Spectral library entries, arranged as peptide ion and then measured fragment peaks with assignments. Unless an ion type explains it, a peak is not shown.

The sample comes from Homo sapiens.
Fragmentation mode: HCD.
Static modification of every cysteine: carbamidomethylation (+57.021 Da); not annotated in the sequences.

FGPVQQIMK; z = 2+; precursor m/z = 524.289
1) 101.07|5 "immonium Q"
2) 104.05|8 "immonium M"
3) 120.08|100 "immonium F"
4) 127.09|12 "int GP-CO"
5) 129.10|40 "y1-H2O"
6) 130.09|30 "y1-NH3"
7) 147.11|50 "y1"
8) 155.08|18 "int GP"
9) 169.13|48 "int PV-CO"
10) 177.10|16 "a2"
11) 197.13|15 "int PV"
12) 205.10|12 "b2"
13) 228.13|5 "int VQ"
14) 242.15|11 "int QI"
15) 254.15|6 "int GPV"
16) 257.13|6 "int QQ"
17) 278.15|19 "y2"
18) 325.19|10 "int PVQ"
19) 356.19|7 "int VQQ"
20) 370.21|6 "int QQI"
21) 391.24|6 "y3"
22) 413.73|4 "y7-NH3++"
23) 422.24|59 "y7++"
24) 450.75|7 "y8++"
25) 453.25|11 "int PVQQ"
26) 502.27|5 "y4-NH3"
27) 519.30|12 "y4"
28) 566.33|9 "int PVQQI"
29) 630.33|14 "y5-NH3"
30) 647.36|37 "y5"
31) 746.42|25 "y6"
32) 843.48|17 "y7"
33) 900.50|20 "y8"
Probability: 99%